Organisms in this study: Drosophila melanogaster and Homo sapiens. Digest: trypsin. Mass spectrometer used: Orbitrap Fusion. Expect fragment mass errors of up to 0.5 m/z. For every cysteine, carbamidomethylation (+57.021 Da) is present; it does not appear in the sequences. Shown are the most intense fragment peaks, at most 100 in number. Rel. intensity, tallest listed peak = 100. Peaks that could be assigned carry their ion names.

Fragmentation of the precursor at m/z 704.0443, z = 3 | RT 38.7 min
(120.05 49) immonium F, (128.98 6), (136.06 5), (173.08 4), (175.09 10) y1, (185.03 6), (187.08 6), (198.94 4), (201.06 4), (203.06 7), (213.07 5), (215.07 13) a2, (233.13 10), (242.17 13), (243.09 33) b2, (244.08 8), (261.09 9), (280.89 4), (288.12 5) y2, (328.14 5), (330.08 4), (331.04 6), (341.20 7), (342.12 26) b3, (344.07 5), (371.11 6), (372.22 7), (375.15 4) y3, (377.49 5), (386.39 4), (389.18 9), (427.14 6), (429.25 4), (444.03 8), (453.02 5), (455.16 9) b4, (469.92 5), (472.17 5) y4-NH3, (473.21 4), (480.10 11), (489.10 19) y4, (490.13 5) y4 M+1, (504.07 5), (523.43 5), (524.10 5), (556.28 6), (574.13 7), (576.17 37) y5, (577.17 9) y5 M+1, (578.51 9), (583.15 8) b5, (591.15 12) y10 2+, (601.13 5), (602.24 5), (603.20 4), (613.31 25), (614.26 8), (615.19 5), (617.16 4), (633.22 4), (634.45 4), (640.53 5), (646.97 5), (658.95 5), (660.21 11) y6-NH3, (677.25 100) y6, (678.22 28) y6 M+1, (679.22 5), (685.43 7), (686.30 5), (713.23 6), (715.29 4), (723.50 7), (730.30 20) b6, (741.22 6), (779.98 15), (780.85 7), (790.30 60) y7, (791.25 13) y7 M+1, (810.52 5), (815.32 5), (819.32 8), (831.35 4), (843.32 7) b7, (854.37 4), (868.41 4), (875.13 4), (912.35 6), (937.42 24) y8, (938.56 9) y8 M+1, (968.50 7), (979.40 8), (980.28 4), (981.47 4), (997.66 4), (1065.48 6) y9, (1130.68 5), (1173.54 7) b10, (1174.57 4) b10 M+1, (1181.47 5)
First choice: LEVLQFLSDQFLTSNSIR
Match probability: 99%
Molecular formula: C95H152N24O30; Precursor mass error: +0.2 ppm; Matched intensity: 54%; Bond coverage: 16 of 17; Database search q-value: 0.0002; Source protein: Nucleosome-remodeling factor subunit NURF301 (E(bx), Q9W0T1); Residues the ladder does not order: L1-E2